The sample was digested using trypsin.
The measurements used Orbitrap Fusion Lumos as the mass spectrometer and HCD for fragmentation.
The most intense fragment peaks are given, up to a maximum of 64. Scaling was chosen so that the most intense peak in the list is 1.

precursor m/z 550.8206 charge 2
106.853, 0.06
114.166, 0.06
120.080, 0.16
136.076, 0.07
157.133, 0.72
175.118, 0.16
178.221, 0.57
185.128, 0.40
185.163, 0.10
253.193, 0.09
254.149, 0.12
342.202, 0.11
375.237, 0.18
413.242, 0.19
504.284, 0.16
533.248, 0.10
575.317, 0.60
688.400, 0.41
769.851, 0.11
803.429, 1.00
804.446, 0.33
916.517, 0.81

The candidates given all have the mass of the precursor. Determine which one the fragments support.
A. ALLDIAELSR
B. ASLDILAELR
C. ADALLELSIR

A
b and y ions matched: 9 for A, 1 for B and 2 for C.

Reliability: almost certain, 99%
Annotation:
157.13 a2
175.12 y1
185.13 b2
342.20 int LLD
375.24 y3
413.24 b4
504.28 y4
575.32 y5
688.40 y6
803.43 y7
916.52 y8